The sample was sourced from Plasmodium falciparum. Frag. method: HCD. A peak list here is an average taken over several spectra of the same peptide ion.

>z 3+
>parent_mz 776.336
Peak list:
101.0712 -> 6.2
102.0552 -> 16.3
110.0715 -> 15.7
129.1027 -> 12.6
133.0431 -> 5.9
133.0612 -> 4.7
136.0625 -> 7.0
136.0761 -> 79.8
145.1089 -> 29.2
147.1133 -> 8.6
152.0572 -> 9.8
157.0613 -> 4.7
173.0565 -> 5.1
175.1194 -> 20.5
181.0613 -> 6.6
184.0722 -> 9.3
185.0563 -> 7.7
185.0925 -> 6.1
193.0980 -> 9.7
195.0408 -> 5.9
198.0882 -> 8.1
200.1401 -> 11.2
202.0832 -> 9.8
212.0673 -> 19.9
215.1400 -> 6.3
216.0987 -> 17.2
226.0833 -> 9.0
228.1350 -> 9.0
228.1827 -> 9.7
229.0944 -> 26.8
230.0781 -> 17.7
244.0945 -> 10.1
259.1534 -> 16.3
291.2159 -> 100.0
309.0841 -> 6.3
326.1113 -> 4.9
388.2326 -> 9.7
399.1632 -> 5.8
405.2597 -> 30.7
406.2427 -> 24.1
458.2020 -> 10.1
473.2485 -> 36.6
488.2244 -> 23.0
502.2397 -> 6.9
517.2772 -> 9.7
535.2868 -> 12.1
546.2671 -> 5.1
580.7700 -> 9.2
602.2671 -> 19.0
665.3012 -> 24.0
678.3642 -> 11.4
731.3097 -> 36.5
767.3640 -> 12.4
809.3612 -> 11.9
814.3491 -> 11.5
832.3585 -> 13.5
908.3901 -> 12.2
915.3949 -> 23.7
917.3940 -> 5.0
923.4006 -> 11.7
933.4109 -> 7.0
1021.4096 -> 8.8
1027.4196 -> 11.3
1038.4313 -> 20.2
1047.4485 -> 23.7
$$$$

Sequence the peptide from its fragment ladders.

The uncharged mass of the precursor at m/z 776.336 (3+) is 2325.986 Da.

y ladder, starting at 19.018 for water plus a proton, read from the C-terminus:
y1 291.2159: +272.1981 = K(+144.10)
y2 406.2427: +115.0268 = D
y3 535.2868: +129.0441 = E
y ion 809.3612: +274.0744 = residues not identified by this step
y ion 923.4006: +114.0394 = N
y ion 1038.4313: +115.0307 = D
Going from the last y ion to the whole peptide (MH+): 1288.56 = residues not identified by this step

We read the b series from the N-terminus, starting from a proton (1.007):
b1 259.1534: +258.1461 = N with the terminal +144.10
b3 488.2244: +229.0710 = a gap that may be D + N (this step gives no order)
b4 602.2671: +114.0427 = N
b5 731.3097: +129.0426 = E
b6 832.3585: +101.0488 = T
b7 933.4109: +101.0524 = T
b8 1047.4485: +114.0376 = N

From b 1047.4485, y 1038.4313 and the neutral mass: 242.12 = a gap that may be E + L/I, or N + Q (this step gives no order)

Reading, N- to C-terminus: [iTRAQ4plex]-N<gap 229.0710>NETTN<gap 242.12>DN<gap 274.0744>EDK[iTRAQ4plex] (unresolved stretches are given as masses).

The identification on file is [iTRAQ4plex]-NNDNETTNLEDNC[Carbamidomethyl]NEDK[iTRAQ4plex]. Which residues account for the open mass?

Gap 229.0710 -> ND (229.070)
Gap 242.12 -> LE (242.127)
Gap 274.0744 -> C[Carbamidomethyl]N (274.074)
The peptide's calculated mass is 2325.986 Da.

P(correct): 99%
Fragment assignments: 291.22 y1, 406.24 y2, 535.29 y3, 809.36 y5, 923.40 y6, 1038.43 y7, 259.15 b1, 488.22 b3, 602.27 b4, 731.31 b5, 832.36 b6, 933.41 b7, 1047.45 b8, 388.23 y2-H2O, 517.28 y3-H2O, 1021.41 y7-NH3, 814.35 b6-H2O, 915.39 b7-H2O, 102.06 immonium E, 133.04 immonium C(cam), 145.11 tag ion